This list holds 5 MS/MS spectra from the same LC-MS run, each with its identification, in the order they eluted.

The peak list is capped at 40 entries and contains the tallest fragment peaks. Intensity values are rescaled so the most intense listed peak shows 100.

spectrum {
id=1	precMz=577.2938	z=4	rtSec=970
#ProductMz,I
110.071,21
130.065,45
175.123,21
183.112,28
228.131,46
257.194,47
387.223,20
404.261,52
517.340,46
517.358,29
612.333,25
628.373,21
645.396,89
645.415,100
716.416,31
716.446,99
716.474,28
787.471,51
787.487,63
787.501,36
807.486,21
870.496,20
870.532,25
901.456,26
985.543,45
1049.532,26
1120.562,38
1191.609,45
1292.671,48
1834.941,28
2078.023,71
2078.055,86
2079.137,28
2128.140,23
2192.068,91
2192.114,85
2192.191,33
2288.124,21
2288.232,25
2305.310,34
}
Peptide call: LNEDLRSWTAADM[+15.9949]AAQITKR - 0.99
Peaks accounted for: y1 (175.123), b2 (228.131), y3-NH3 (387.223), y3 (404.261), y4 (517.340), y16+++ (612.333), y5-NH3 (628.373), y5 (645.396), y6 (716.446), y7 (787.471), y8-CH4SO (870.496), y9-CH4SO (985.543), y9 (1049.532), y10 (1120.562), y11 (1191.609), y12 (1292.671), y16 (1834.941)

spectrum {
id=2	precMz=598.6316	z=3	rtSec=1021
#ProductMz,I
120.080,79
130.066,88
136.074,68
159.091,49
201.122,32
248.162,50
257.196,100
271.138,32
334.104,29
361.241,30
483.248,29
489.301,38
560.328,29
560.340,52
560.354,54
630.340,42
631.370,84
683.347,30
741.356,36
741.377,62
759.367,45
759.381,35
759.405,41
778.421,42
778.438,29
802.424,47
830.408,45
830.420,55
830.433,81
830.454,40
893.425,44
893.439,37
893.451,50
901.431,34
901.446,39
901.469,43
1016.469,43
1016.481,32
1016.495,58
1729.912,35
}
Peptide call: DLRSWTAADM[+15.9949]AAQITK - 0.99
Peaks accounted for: imm(W) (159.091), a2 (201.122), y2 (248.162), int AAQ (271.138), int ADM[+15.9949] (334.104), y3 (361.241), y4 (489.301), y5 (560.340), y6 (631.370), b6-H2O (741.377), b6 (759.381), y7 (778.421), a7 (802.424), b7 (830.420), y8 (893.439), b8 (901.446), b9 (1016.481)

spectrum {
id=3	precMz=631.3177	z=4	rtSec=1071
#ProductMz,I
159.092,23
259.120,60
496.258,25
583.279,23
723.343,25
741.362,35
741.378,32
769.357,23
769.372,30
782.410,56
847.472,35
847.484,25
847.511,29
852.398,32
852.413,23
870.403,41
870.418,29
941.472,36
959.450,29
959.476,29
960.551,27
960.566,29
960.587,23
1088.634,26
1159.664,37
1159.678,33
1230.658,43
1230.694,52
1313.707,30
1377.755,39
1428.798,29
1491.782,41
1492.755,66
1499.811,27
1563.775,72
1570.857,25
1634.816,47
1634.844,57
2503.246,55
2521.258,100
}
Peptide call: EDLRSWTAADM[+15.9949]AAQITKRKWE - 0.90
Peaks accounted for: imm(W) (159.092), b4-H2O (496.258), b5-H2O (583.279), b6-H2O (769.357), y13++ (782.410), y6 (847.484), b7-H2O (870.403), b8-H2O (941.472), b8 (959.450), y7 (960.566), y8 (1088.634), y9 (1159.664), y10 (1230.694), y11 (1377.755), y12 (1492.755), y13-CH4SO (1499.811), y13 (1563.775), y14-CH4SO (1570.857), y14 (1634.844)

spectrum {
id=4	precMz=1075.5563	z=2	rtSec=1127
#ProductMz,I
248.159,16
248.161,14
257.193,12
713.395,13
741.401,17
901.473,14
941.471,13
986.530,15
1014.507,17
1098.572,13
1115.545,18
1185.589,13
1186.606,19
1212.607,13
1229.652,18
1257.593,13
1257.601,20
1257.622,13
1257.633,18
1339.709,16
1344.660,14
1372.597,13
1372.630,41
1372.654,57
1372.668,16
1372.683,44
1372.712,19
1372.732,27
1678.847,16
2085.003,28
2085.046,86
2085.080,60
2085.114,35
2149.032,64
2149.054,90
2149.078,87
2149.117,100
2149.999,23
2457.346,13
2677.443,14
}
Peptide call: LNEDLRSWTAADM[+15.9949]AAQITK - 0.90
Peaks accounted for: y2 (248.161), a6 (713.395), b6 (741.401), b8 (1014.507), b9 (1115.545), b10 (1186.606), b11 (1257.622), a12 (1344.660), b12 (1372.654), y15 (1678.847)

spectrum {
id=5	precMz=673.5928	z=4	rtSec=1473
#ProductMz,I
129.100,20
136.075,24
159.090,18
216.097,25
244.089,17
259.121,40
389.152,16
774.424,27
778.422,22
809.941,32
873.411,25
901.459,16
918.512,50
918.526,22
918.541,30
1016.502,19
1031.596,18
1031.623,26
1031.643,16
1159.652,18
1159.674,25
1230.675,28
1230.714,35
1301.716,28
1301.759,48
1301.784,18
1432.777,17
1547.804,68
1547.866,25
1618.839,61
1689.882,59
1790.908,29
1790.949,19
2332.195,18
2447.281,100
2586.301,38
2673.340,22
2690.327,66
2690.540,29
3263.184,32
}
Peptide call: NEDLRSWTAADMAAQITKRKWEA - 0.99
Peaks accounted for: imm(W) (159.090), a2 (216.097), b2 (244.089), int AADM (389.152), y13++ (774.424), y20+++ (778.422), y14++ (809.941), y7-NH3 (901.459), y7 (918.512), y8 (1031.596), y9 (1159.652), y10 (1230.714), y11 (1301.716), y12 (1432.777), y13 (1547.804), y14 (1618.839), y15 (1689.882), y16 (1790.908)

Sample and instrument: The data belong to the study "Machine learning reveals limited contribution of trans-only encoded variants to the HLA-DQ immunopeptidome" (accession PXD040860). Species of origin: Homo sapiens. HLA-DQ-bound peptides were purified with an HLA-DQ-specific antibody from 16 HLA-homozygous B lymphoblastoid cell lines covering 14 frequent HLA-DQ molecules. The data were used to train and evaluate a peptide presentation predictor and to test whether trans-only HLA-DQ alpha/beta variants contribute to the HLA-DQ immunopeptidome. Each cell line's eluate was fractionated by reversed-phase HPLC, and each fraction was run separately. Was there a digestion step? No, the peptides were measured without protease treatment. Instrument for these spectra: TripleTOF 5600.